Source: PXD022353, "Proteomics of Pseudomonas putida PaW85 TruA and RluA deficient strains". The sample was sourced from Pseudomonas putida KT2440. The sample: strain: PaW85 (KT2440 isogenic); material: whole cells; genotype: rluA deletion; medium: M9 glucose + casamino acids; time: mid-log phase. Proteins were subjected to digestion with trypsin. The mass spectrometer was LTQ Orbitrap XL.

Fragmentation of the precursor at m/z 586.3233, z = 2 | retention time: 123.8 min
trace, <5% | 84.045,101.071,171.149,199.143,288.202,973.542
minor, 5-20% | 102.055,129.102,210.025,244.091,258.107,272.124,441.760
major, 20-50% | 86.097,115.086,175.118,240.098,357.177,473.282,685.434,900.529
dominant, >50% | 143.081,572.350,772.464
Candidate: AAEQSIVNALR, firm
Error: -3.1 ppm | Backbone bonds with an ion: 8 of 10 | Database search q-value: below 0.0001 | Protein match: Inositol-1-monophosphatase (suhB, Q88PL2) | Residues: 46-56 | Measured neutral mass: 1170.632 Da | Order not fixed by the main ion series: N8-A9
Identified fragments: 175.118 [y1+ +R], 288.202 [y2+ +L], 473.282 [y4+ +NA], 572.350 [y5+ +V], 685.434 [y6+ +I], 772.464 [y7+ +S], 900.529 [y8+ +Q], 143.081 [b2+ +AA], 272.124 [b3+ +E], 441.760 [y8-H2O++], 115.086 [a2+], 240.098 [int(EQ-H2O)], 258.107 [int(EQ)], 84.045 [Imm-E-H2O], 86.097 [Imm-L/I], 101.071 [Imm-Q], 102.055 [Imm-E]